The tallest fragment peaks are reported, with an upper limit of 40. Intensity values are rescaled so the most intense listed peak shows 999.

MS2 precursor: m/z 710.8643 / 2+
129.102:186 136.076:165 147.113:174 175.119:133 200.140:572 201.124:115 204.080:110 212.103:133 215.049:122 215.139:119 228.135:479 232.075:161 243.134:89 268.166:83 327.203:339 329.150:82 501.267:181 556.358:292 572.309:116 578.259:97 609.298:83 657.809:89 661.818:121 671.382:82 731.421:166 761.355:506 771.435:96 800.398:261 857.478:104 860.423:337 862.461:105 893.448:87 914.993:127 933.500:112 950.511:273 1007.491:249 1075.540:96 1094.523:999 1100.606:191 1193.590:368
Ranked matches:
1. NLVSFVSQEAGNR	confident, 99%
PTMs: none; Elemental formula: C60H97N19O21; Calculated mass: 1419.7106 Da; Mass error: +2.4 ppm; Backbone bonds with an ion: 7 of 12; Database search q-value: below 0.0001
Annotated peaks: 1094.523 (y10) | 200.140 (a2) | 761.355 (y7) | 228.135 (b2) | 1193.590 (y11) | 327.203 (b3) | 860.423 (y8) | 1007.491 (y9) | 175.119 (y1) | 1075.540 (b10) | 329.150 (y6-17^2)

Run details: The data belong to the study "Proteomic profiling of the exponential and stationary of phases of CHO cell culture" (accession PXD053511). Sample from Cricetulus griseus. The sample: strain: CHO-K1GS (non-antibody producing); material: cell pellet; medium: CD FortiCHO with 4 mM L-glutamine; treatment: cycloheximide before harvest; dose: 100 µg/ml for 5 min; time: 96 h (exponential phase). Protein digestion was performed with trypsin. The peptide ions were fragmented by HCD; the mass spectrometer was Orbitrap Eclipse.